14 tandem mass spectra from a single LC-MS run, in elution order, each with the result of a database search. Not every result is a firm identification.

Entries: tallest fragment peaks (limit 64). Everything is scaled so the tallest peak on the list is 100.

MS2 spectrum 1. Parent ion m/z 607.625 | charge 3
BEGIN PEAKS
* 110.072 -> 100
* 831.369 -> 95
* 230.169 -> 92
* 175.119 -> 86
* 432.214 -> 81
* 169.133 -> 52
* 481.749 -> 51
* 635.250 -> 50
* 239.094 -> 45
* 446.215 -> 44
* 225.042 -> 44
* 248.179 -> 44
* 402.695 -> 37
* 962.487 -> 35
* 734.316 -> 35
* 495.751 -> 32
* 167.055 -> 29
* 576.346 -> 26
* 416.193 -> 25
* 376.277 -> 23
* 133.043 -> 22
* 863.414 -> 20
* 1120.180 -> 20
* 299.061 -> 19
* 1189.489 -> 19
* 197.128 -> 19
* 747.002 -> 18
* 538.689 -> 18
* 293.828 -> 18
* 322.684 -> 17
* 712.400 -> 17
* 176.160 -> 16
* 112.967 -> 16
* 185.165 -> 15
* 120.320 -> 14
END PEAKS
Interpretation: [TMT6plex]-REEC[Carbamidomethyl]SVPVC[Carbamidomethyl]GQDR
Certainty: 0.95
Other candidates: -
Labelled peaks: y7 at 831.369 | cleaved tag at 230.169 | y1 at 175.119 | y5 at 635.250 | b5 2+ at 446.215 | b4 2+ at 402.695 | y6 at 734.316 | b6 2+ at 495.751 | y7 2+ at 416.193 | imm C(cam) at 133.043 | b3 2+ at 322.684

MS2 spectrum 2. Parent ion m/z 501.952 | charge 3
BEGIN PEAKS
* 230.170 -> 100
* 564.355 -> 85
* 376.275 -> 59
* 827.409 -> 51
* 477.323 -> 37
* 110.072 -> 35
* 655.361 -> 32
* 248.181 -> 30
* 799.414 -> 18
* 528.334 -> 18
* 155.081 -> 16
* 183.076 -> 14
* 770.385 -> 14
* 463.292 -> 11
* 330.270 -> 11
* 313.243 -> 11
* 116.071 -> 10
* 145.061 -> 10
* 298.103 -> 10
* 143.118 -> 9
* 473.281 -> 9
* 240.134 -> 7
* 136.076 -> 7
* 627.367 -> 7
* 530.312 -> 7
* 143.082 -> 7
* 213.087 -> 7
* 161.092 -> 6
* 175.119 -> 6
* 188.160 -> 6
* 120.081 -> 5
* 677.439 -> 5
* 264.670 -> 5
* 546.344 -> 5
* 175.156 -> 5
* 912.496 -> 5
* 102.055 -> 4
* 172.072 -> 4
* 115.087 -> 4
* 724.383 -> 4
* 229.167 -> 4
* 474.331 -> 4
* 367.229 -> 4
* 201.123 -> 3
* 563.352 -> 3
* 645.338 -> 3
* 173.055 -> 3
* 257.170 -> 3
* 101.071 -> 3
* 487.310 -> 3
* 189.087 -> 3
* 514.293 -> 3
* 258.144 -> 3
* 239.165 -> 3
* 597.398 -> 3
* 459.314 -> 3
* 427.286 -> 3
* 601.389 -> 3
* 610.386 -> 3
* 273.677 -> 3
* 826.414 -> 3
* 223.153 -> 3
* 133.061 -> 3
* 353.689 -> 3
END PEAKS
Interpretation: no reliable match

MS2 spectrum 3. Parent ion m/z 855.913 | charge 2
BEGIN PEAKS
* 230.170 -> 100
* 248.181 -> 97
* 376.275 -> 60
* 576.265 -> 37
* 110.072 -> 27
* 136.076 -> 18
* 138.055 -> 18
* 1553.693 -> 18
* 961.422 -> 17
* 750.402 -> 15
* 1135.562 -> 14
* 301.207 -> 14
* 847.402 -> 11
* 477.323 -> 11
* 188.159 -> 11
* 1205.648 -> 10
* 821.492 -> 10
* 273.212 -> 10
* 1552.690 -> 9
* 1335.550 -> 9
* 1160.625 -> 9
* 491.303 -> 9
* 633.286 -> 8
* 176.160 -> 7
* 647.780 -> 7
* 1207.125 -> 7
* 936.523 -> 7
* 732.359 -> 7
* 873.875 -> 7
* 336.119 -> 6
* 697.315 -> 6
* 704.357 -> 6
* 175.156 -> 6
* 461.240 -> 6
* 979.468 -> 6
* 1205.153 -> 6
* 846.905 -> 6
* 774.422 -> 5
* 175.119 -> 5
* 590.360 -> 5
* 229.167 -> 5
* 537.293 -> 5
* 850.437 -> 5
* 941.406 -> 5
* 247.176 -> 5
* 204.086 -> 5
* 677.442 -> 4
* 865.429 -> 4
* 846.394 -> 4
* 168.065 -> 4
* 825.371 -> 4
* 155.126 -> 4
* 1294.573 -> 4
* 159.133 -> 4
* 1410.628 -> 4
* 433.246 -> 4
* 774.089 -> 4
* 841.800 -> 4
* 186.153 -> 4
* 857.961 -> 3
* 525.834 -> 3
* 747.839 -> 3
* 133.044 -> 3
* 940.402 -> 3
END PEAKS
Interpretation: [TMT6plex]-AC[Carbamidomethyl]DGVNDC[Carbamidomethyl]VDK[TMT6plex]
Certainty: 0.99
Other candidates: -
Labelled peaks: cleaved tag at 230.170 | y1 at 376.275 | b3 at 576.265 | b7 at 961.422 | y4 at 750.402 | y8 at 1135.562 | b1 at 301.207 | parent-NH3 2+ at 847.402 | a1 at 273.212 | b10 at 1335.550 | y2 at 491.303 | b4 at 633.286 | b5 at 732.359 | a5 at 704.357 | b2 at 461.240 | y6 at 979.468 | parent-H2O 2+ at 846.905 | y5 at 865.429 | b6 at 846.394 | y10 at 1410.628 | a2 at 433.246 | imm C(cam) at 133.044

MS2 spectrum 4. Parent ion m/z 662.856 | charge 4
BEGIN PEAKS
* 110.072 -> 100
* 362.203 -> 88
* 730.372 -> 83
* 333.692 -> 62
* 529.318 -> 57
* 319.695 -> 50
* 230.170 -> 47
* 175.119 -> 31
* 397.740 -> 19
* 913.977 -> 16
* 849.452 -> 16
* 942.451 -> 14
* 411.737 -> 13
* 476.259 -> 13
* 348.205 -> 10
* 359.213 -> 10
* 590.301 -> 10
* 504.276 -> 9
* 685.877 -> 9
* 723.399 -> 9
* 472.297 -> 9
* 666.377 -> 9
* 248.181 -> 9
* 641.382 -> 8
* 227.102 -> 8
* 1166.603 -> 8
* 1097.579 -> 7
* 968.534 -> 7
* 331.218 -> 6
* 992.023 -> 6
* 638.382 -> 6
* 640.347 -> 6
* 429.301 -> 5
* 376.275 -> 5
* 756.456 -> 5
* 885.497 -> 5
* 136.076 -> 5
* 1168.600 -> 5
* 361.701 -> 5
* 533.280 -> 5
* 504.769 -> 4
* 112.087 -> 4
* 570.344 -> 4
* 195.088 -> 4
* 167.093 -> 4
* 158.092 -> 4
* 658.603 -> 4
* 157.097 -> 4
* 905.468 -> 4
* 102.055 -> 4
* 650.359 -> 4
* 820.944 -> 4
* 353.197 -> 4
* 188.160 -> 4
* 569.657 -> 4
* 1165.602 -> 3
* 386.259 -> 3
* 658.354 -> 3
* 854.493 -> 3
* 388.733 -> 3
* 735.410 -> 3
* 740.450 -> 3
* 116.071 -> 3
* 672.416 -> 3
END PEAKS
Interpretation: no confident match

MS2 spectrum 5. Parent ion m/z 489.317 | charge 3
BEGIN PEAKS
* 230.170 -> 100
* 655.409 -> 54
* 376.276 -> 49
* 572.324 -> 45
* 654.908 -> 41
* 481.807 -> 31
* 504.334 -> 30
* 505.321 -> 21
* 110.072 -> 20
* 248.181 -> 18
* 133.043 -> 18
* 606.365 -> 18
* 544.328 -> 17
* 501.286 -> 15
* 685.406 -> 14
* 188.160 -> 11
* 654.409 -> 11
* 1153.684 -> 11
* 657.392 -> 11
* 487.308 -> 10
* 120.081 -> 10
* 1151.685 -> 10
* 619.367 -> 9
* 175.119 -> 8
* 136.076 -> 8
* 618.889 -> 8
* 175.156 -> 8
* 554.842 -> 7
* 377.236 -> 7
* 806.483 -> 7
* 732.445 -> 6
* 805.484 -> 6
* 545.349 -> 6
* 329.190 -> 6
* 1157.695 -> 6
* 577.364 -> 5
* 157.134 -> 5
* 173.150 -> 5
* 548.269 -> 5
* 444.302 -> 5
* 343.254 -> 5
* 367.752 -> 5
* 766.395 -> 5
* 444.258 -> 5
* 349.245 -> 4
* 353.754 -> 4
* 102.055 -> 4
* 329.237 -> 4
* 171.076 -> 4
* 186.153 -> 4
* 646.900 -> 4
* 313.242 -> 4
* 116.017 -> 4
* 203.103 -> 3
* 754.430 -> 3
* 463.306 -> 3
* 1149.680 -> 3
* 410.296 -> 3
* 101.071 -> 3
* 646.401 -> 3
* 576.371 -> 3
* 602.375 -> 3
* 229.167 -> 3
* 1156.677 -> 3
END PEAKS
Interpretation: [TMT6plex]-K[TMT6plex]FLDAGK[TMT6plex]
Certainty: 0.60
Other candidates: -
Labelled peaks: cleaved tag at 230.170 | y1 at 376.276 | b4 2+ at 481.807 | y3 at 504.334 | y3-NH3 at 487.308 | imm F at 120.081 | y4 at 619.367 | y5 at 732.445 | b2 2+ at 367.752

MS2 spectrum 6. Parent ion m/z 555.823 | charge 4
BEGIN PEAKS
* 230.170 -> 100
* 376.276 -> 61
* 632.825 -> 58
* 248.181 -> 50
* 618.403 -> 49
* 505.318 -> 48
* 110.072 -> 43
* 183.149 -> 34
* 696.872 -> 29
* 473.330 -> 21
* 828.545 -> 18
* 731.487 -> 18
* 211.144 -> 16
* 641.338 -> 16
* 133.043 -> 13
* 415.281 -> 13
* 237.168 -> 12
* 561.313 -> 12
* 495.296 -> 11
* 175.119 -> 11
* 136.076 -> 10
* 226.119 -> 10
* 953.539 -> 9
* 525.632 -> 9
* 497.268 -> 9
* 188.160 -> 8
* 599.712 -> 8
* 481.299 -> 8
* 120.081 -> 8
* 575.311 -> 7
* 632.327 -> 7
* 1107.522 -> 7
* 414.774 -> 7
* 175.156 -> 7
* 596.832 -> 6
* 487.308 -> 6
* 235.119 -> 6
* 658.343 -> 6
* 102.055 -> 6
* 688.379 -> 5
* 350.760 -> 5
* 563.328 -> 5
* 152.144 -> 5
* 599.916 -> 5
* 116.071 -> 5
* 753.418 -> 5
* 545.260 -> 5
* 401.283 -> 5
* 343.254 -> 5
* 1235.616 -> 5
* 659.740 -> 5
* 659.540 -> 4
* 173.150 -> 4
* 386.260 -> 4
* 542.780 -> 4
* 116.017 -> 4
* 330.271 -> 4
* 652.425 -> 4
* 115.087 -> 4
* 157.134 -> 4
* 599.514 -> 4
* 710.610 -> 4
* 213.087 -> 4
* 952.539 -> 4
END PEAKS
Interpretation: not identified

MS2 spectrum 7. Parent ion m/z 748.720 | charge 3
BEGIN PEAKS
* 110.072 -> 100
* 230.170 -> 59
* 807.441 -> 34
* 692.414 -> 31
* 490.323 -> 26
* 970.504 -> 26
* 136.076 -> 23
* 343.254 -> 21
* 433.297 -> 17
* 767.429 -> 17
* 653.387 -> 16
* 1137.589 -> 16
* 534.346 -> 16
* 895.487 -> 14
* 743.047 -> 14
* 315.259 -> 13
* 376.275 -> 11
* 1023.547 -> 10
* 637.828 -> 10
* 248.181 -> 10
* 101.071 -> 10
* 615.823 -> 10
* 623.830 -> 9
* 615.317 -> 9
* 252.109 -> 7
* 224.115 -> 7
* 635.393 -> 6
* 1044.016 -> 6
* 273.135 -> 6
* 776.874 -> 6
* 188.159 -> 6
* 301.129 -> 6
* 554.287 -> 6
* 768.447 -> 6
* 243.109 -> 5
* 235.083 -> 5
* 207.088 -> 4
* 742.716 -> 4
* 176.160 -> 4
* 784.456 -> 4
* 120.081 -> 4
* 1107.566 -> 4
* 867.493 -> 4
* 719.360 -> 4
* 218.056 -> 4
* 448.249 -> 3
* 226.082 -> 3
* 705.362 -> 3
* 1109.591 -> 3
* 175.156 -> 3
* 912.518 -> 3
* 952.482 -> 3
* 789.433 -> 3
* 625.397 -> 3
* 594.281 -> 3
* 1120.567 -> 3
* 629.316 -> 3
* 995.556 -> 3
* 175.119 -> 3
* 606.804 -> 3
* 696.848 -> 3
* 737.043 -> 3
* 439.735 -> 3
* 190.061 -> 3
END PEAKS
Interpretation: [TMT6plex]-IFYNQQNHYDGTTGK[TMT6plex]
Certainty: 0.99
Other candidates: -
Labelled peaks: imm H at 110.072 | cleaved tag at 230.170 | y6 at 807.441 | y5 at 692.414 | b2 at 490.323 | y7 at 970.504 | imm Y at 136.076 | b1 at 343.254 | y2 at 433.297 | b4 at 767.429 | b3 at 653.387 | b7 at 1137.589 | y3 at 534.346 | b5 at 895.487 | parent-NH3 3+ at 743.047 | a1 at 315.259 | y1 at 376.275 | b6 at 1023.547 | b8 2+ at 637.828 | imm Q at 101.071 | int(NH) at 252.109 | int(NH-CO) at 224.115 | y4 at 635.393 | int(HY-CO) at 273.135 | b10 2+ at 776.874 | int(HY) at 301.129 | y8 2+ at 554.287 | int(NQ) at 243.109 | parent-H2O 3+ at 742.716 | imm F at 120.081 | y8 at 1107.566 | a5 at 867.493 | b9 2+ at 719.360 | a7 at 1109.591 | y6-H2O at 789.433 | a3 at 625.397 | b7-NH3 at 1120.567 | b8-NH3 2+ at 629.316 | a6 at 995.556

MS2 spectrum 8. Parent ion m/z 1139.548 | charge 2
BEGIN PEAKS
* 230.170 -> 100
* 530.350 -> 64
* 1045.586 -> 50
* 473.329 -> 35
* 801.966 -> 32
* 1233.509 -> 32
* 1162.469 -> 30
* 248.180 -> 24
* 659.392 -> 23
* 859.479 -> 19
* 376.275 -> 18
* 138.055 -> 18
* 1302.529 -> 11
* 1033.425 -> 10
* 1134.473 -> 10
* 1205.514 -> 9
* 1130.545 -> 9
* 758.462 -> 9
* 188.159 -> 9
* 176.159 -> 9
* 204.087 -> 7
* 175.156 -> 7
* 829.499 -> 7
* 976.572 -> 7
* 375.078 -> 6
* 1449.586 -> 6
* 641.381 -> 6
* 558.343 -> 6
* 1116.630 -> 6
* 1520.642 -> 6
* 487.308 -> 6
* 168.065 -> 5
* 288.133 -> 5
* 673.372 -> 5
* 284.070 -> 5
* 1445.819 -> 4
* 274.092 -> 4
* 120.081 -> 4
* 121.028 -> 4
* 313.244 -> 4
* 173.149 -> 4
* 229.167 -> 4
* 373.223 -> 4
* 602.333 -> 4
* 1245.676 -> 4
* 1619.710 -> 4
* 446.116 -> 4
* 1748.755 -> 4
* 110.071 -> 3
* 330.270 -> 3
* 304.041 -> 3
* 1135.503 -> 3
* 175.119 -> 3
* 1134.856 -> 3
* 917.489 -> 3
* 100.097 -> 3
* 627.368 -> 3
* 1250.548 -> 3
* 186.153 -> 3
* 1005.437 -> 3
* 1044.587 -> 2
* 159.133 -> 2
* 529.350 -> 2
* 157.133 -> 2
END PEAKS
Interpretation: no confident match

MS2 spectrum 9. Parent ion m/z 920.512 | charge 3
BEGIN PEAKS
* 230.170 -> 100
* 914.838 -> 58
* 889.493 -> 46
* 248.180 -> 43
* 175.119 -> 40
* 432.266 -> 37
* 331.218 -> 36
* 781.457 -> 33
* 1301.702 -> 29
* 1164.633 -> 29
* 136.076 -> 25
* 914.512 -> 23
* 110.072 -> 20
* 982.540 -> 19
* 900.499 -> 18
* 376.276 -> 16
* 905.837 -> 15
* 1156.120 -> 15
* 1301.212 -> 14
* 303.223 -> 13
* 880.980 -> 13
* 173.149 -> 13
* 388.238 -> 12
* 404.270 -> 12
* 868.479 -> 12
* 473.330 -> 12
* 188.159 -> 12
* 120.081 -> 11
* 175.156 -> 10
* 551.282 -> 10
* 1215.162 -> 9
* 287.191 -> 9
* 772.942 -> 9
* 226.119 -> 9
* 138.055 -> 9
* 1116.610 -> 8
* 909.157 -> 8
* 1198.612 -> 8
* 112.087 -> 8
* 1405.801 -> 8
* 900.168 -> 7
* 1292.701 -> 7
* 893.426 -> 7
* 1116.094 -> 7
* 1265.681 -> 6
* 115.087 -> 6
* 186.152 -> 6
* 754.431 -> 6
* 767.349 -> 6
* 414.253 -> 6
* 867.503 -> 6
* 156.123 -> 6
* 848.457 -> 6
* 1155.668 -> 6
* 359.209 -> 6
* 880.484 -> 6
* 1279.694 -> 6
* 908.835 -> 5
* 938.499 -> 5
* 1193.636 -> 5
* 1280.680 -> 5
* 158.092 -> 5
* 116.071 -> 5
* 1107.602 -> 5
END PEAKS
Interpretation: [TMT6plex]-TTPPQLDTDRSYFLYSK[TMT6plex]LR
Certainty: 0.99
Other candidates: -
Labelled peaks: cleaved tag at 230.170 | parent-NH3 3+ at 914.838 | y12 2+ at 889.493 | y1 at 175.119 | b2 at 432.266 | b1 at 331.218 | y10 2+ at 781.457 | y17 2+ at 1164.633 | imm Y at 136.076 | parent-H2O 3+ at 914.512 | b7 at 982.540 | y17-NH3 2+ at 1156.120 | a1 at 303.223 | y12-NH3 2+ at 880.980 | a2 at 404.270 | imm F at 120.081 | int(PPQLD) at 551.282 | y18 2+ at 1215.162 | y10-NH3 2+ at 772.942 | int(PQ) at 226.119 | b9 at 1198.612 | imm R-NH3 at 112.087 | y9 at 1405.801 | b5 at 754.431 | b2-H2O at 414.253 | y12-H2O 2+ at 880.484 | y13-NH3 2+ at 938.499 | y1-NH3 at 158.092

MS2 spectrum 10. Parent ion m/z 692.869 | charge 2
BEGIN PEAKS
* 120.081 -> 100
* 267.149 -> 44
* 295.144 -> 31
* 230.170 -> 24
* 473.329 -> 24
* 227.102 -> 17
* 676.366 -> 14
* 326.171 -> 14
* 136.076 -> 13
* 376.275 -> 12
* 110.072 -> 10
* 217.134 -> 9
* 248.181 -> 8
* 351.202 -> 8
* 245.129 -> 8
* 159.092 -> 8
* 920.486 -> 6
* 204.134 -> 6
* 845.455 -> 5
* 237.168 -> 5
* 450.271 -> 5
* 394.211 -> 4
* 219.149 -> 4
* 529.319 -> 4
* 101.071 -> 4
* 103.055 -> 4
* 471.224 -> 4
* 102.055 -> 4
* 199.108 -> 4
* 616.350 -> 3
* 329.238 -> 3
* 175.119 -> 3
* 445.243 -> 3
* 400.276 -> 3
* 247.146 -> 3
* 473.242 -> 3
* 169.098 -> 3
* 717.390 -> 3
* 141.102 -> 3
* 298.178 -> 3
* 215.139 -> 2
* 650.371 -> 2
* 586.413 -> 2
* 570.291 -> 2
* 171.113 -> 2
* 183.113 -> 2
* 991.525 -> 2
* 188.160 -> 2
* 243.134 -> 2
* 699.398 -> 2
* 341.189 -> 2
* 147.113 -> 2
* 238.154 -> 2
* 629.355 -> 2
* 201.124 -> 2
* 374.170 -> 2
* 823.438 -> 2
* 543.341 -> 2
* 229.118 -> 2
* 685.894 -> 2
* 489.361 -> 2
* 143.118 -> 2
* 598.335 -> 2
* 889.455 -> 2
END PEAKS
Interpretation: not identified

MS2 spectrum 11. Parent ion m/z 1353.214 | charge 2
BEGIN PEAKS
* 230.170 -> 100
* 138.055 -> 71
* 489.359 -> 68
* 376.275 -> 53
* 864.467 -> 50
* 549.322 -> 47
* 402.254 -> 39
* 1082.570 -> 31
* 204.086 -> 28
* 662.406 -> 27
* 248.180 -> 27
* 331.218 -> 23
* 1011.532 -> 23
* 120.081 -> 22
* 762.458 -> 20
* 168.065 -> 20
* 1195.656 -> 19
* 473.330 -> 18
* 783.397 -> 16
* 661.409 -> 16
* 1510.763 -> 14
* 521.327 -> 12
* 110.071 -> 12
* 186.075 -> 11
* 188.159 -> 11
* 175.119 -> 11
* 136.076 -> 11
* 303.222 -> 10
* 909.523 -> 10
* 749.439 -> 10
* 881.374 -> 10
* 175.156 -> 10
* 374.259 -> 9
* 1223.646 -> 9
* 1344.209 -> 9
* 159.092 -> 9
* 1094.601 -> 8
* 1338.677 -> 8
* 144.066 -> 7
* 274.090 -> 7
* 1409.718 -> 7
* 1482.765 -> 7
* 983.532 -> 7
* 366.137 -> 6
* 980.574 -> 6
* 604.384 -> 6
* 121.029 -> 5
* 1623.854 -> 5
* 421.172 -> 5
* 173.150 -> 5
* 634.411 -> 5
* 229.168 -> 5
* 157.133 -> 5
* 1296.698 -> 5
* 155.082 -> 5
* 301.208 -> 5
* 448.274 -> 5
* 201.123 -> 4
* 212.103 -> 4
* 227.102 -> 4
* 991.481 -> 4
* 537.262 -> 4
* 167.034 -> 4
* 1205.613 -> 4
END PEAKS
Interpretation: [TMT6plex]-TAFISDFAITADENAFTGDIK[TMT6plex]
Certainty: 0.99
Other candidates: -
Labelled peaks: cleaved tag at 230.170 | y2 at 489.359 | y1 at 376.275 | b6 at 864.467 | b3 at 549.322 | b2 at 402.254 | b8 at 1082.570 | b4 at 662.406 | b1 at 331.218 | b7 at 1011.532 | imm F at 120.081 | y5 at 762.458 | b9 at 1195.656 | y4 at 661.409 | y12 at 1510.763 | a3 at 521.327 | a1 at 303.222 | y6 at 909.523 | b5 at 749.439 | a2 at 374.259 | y9 at 1223.646 | parent-H2O 2+ at 1344.209 | y8 at 1094.601 | y10 at 1338.677 | y11 at 1409.718 | b12 at 1482.765 | a7 at 983.532 | y3 at 604.384 | y13 at 1623.854 | int(SDFA) at 421.172 | a4 at 634.411 | b10 at 1296.698 | int(IS) at 201.123

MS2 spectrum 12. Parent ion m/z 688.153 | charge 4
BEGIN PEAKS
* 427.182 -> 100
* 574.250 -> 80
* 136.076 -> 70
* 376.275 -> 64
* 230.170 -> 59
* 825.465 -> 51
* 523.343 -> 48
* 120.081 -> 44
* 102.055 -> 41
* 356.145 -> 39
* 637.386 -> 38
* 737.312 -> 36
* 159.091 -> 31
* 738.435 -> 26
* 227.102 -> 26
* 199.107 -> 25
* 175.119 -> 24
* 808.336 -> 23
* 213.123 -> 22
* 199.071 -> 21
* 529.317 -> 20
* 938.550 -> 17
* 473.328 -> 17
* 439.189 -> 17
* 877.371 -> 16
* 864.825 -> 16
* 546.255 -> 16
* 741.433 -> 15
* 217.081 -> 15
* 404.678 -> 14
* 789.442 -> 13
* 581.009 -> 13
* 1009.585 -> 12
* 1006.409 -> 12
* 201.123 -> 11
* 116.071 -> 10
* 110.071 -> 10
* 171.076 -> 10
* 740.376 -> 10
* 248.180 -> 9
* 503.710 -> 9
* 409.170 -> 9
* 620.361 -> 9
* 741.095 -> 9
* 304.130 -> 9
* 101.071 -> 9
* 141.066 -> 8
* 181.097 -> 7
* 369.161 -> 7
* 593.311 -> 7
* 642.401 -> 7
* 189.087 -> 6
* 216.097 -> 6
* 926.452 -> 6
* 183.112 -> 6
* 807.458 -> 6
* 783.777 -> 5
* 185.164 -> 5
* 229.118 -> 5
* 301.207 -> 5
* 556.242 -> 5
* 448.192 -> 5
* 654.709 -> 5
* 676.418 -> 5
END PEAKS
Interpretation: [TMT6plex]-ALDLINK[TMT6plex]GRWDGYLFQLLR
Certainty: 0.45
Other candidates: -
Labelled peaks: imm Y at 136.076 | cleaved tag at 230.170 | imm F at 120.081 | imm W at 159.091 | y1 at 175.119 | b3 at 529.317 | b15 3+ isotope at 741.433 | b11 3+ at 581.009 | y8 at 1009.585 | b15 3+ at 741.095 | imm Q at 101.071 | b4 at 642.401 | b16 3+ at 783.777 | b1 at 301.207 | y5 at 676.418

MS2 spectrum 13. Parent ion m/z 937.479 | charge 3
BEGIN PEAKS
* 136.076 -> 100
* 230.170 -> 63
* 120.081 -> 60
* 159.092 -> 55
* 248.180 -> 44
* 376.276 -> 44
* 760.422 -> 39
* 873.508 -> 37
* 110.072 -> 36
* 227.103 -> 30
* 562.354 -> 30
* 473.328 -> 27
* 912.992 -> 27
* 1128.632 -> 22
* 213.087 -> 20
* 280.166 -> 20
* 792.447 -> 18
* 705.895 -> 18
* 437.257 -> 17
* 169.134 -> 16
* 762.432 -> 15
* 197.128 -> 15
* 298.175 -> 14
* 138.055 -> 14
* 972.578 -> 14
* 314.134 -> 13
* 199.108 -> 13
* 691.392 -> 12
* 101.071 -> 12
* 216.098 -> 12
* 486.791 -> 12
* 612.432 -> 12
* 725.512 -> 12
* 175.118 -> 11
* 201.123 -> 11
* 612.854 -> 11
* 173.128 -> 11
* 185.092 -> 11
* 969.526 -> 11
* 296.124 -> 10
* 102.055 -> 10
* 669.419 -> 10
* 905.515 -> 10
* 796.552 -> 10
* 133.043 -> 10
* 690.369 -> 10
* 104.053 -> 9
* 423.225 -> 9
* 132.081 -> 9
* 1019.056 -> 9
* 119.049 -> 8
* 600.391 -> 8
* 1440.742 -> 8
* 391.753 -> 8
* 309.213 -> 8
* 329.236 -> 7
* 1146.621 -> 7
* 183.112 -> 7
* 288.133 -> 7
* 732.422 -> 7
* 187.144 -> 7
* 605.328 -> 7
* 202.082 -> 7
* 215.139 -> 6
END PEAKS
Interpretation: not identified

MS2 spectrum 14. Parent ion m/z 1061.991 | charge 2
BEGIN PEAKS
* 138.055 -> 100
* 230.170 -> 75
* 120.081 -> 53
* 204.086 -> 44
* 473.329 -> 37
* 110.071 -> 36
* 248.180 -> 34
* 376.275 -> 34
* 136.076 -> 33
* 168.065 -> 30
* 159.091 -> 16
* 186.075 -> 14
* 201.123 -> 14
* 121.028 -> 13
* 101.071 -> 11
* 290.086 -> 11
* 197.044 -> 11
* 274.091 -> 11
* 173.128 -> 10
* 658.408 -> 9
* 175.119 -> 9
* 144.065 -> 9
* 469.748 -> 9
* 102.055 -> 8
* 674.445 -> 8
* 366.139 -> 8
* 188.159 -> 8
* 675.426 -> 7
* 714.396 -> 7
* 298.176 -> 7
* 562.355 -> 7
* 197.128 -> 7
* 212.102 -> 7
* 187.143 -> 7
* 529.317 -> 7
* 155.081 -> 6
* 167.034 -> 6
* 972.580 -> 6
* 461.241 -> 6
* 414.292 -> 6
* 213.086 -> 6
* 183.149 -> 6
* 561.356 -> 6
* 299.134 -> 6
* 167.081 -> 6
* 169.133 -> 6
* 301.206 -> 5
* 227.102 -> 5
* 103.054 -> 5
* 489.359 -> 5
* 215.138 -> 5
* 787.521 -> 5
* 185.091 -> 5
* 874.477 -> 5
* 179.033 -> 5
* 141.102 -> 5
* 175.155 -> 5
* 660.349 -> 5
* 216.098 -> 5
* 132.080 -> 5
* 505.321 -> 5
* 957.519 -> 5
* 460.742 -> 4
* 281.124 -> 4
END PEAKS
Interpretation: unassigned

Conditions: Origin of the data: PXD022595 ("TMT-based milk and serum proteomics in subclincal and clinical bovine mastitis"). Organism(s): Bos taurus. Sample details: material: serum. Cleaved with trypsin. The peptides were measured on Q Exactive.